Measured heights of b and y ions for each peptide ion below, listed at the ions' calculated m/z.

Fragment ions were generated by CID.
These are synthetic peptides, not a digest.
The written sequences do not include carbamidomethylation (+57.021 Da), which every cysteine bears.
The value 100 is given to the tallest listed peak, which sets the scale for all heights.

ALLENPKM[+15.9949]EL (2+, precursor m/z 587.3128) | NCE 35
(185.128 | 12) [b2]
(261.145 | 4) [y2]
(298.213 | 23) [b3]
(383.727 | 2) [b7²⁺]
(408.180 | 7) [y3]
(427.255 | 35) [b4]
(438.710 | 4) [y7²⁺]
(457.244 | 6) [b8²⁺]
(495.252 | 87) [y8²⁺]
(521.766 | 100) [b9²⁺]
(536.275 | 10) [y4]
(541.298 | 27) [b5]
(551.794 | 5) [y9²⁺]
(633.328 | 70) [y5]
(638.351 | 2) [b6]
(747.371 | 96) [y6]
(766.446 | 11) [b7]
(876.413 | 46) [y7]
(913.481 | 19) [b8]
(989.497 | 32) [y8]
(1042.524 | 13) [b9]

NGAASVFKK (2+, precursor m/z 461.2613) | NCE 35
(147.113 | 7) [y1]
(172.072 | 19) [b2]
(243.109 | 47) [b3]
(275.208 | 4) [y2]
(314.146 | 12) [b4]
(340.211 | 3) [y6²⁺]
(375.729 | 17) [y7²⁺]
(401.178 | 3) [b5]
(404.240 | 42) [y8²⁺]
(422.276 | 15) [y3]
(500.246 | 3) [b6]
(521.345 | 9) [y4]
(608.377 | 47) [y5]
(647.315 | 4) [b7]
(679.414 | 100) [y6]
(750.451 | 21) [y7]
(775.410 | 7) [b8]
(807.472 | 8) [y8]

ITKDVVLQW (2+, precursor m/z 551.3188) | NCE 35
(205.097 | 32) [y1]
(215.139 | 8) [b2]
(229.634 | 1) [b4²⁺]
(333.156 | 33) [y2]
(343.234 | 5) [b3]
(385.245 | 2) [b7²⁺]
(444.253 | 2) [y7²⁺]
(446.240 | 43) [y3]
(449.274 | 12) [b8²⁺]
(458.261 | 4) [b4]
(494.777 | 2) [y8²⁺]
(545.308 | 2) [y4]
(557.329 | 9) [b5]
(644.377 | 2) [y5]
(656.398 | 74) [b6]
(759.404 | 6) [y6]
(769.482 | 55) [b7]
(887.499 | 20) [y7]
(897.540 | 100) [b8]
(988.546 | 5) [y8]

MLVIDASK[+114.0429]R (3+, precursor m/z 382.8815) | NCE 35
(175.119 | 2) [y1]
(245.132 | 23) [b2]
(252.648 | 3) [y3²⁺]
(288.167 | 24) [y4²⁺]
(344.200 | 6) [b3]
(345.680 | 4) [y5²⁺]
(402.222 | 22) [y6²⁺]
(417.257 | 4) [y2]
(451.756 | 100) [y7²⁺]
(457.284 | 1) [b4]
(504.289 | 6) [y3]
(508.298 | 32) [y8²⁺]
(572.311 | 7) [b5]
(575.326 | 5) [y4]
(643.348 | 1) [b6]
(690.353 | 15) [y5]
(803.437 | 3) [y6]

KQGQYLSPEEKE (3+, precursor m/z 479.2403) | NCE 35
(148.060 | 5) [y1]
(276.155 | 2) [y2]
(303.156 | 2) [b5²⁺]
(314.182 | 2) [b3]
(316.150 | 100) [y5²⁺]
(359.666 | 76) [y6²⁺]
(403.214 | 81) [b7²⁺]
(405.198 | 10) [y3]
(416.208 | 4) [y7²⁺]
(442.241 | 6) [b4]
(451.740 | 3) [b8²⁺]
(497.740 | 1) [y8²⁺]
(516.261 | 4) [b9²⁺]
(534.241 | 5) [y4]
(580.783 | 3) [b10²⁺]
(590.280 | 11) [y10²⁺]
(605.304 | 17) [b5]
(631.293 | 97) [y5]
(644.830 | 28) [b11²⁺]
(654.309 | 3) [y11²⁺]
(718.325 | 86) [y6]
(805.420 | 42) [b7]
(831.409 | 1) [y7]

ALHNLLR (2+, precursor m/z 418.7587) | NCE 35
(175.119 | 11) [y1]
(185.128 | 2) [b2]
(288.203 | 12) [y2]
(322.187 | 11) [b3]
(326.698 | 100) [y5²⁺]
(383.240 | 10) [y6²⁺]
(401.287 | 25) [y3]
(436.230 | 4) [b4]
(515.330 | 24) [y4]
(549.314 | 3) [b5]
(652.389 | 16) [y5]
(662.398 | 5) [b6]

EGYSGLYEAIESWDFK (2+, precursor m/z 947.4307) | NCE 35
(294.181 | 5) [y2]
(409.208 | 11) [y3]
(595.287 | 14) [y4]
(607.272 | 11) [b6]
(682.320 | 46) [y5]
(729.351 | 5) [y12²⁺]
(770.336 | 16) [b7]
(772.867 | 5) [y13²⁺]
(811.362 | 100) [y6]
(854.399 | 8) [y14²⁺]
(882.909 | 19) [y15²⁺]
(899.378 | 11) [b8]
(924.446 | 49) [y7]
(970.415 | 14) [b9]
(995.483 | 43) [y8]
(1083.499 | 24) [b10]
(1124.526 | 43) [y9]
(1212.542 | 19) [b11]
(1287.589 | 62) [y10]
(1299.574 | 5) [b12]
(1400.673 | 8) [y11]
(1457.695 | 16) [y12]
(1485.653 | 5) [b13]
(1544.727 | 8) [y13]
(1600.680 | 8) [b14]
(1747.749 | 3) [b15]

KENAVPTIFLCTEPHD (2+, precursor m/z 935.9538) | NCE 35
(368.156 | 8) [y3]
(443.225 | 1) [b4]
(497.199 | 3) [y4]
(542.293 | 24) [b5]
(598.247 | 1) [y5]
(740.394 | 1) [b7]
(758.277 | 6) [y6]
(853.478 | 12) [b8]
(869.435 | 9) [b15²⁺]
(871.361 | 7) [y7]
(1000.546 | 4) [b9]
(1018.430 | 18) [y8]
(1113.630 | 4) [b10]
(1131.514 | 3) [y9]
(1232.562 | 2) [y10]
(1273.661 | 2) [b11]
(1329.614 | 100) [y11]
(1374.709 | 2) [b12]
(1428.683 | 5) [y12]
(1499.720 | 1) [y13]
(1503.751 | 16) [b13]
(1613.763 | 2) [y14]